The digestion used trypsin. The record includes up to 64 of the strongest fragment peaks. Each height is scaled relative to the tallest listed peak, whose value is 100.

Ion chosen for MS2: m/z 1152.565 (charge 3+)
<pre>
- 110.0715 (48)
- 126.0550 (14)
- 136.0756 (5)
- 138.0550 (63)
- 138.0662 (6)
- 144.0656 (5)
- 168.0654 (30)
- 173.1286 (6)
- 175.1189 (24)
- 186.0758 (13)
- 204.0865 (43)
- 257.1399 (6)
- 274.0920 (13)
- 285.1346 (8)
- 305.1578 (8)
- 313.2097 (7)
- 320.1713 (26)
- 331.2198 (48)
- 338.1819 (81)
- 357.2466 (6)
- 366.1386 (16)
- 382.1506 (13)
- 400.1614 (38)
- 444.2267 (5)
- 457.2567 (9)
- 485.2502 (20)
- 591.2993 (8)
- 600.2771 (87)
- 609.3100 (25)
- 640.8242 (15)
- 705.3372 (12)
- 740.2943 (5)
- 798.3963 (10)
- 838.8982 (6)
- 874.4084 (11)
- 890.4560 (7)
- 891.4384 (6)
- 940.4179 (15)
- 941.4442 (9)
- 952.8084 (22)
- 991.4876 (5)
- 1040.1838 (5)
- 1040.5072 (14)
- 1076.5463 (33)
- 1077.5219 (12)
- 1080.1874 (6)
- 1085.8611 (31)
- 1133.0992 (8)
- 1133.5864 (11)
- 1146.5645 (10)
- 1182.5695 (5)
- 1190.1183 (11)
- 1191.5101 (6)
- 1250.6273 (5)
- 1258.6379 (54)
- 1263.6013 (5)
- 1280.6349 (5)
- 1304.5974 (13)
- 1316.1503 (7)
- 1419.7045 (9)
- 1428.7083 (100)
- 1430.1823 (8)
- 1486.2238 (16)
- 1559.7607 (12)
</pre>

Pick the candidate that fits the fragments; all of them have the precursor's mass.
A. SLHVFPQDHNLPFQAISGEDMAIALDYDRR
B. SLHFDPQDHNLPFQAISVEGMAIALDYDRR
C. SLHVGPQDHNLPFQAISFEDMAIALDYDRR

The answer is SLHFDPQDHNLPFQAISVEGMAIALDYDRR, option B.

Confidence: 0.99
What each peak is: {"175.1189": "y1", "331.2198": "y2", "609.3100": "y4", "305.1578": "y4++", "1280.6349": "y11", "640.8242": "y11++", "705.3372": "y12++", "798.3963": "y14++", "890.4560": "y16++", "1076.5463": "y19++", "1133.0992": "y20++", "1190.1183": "y21++", "1258.6379": "y22++", "1316.1503": "y23++", "1428.7083": "y25++", "1486.2238": "y26++", "1559.7607": "y27++", "1085.8611": "y28+++", "338.1819": "b3", "485.2502": "b4", "600.2771": "b5", "940.4179": "b8", "1191.5101": "b10", "1304.5974": "b11", "838.8982": "b14++", "874.4084": "b15++", "1182.5695": "b21++", "313.2097": "y2-H2O", "591.2993": "y4-H2O", "891.4384": "y7-NH3", "1263.6013": "y11-NH3", "1419.7045": "y25-H2O++", "320.1713": "b3-H2O", "173.1286": "a2", "457.2567": "a4", "1146.5645": "prec-H2O+++", "257.1399": "int. HF-CO", "285.1346": "int. HF", "400.1614": "int. HFD", "444.2267": "int. PFQA", "110.0715": "imm H", "136.0756": "imm Y"}